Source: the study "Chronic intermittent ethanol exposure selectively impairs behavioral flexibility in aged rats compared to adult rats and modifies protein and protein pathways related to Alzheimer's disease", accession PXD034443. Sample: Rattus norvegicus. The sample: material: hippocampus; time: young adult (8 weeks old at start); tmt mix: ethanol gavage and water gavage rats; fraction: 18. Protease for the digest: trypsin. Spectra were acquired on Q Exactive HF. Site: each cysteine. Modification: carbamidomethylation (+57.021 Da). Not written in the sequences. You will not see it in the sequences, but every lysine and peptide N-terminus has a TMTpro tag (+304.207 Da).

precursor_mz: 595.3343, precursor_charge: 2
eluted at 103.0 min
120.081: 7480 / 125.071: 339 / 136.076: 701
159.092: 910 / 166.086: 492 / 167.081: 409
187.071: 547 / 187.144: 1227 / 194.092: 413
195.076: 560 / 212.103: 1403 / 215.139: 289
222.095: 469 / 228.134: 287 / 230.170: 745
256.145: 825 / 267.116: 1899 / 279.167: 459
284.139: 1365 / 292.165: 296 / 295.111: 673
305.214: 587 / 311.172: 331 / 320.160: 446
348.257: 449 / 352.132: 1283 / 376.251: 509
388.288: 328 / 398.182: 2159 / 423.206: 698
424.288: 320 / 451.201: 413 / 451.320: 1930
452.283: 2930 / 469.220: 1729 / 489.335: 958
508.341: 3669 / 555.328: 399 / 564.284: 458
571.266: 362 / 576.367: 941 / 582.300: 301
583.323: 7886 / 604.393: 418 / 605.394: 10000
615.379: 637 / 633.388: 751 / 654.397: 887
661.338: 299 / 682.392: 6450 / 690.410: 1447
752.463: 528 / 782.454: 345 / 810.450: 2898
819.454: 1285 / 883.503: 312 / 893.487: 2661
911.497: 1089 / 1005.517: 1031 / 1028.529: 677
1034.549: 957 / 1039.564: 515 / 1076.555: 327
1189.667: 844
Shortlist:
* FMVQTIF (98%)
Mods: only the fixed ones; Bonds covered: 6 of 6; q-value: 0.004; Protein's organism: Rattus norvegicus; Peptide ends: one end was not made by the enzyme
Interpreted peaks: 166.09 y1 +F, 279.17 y2 +I, 452.28 b1 +F, 583.32 b2 +M, 682.39 b3 +V, 810.45 b4 +Q, 911.50 b5 +T, 893.49 b5-H2O, 424.29 a1, 555.33 a2, 654.40 a3, 782.45 a4, 883.50 a5, 1189.67 precursor, 120.08 imm(F), 305.21 tag ion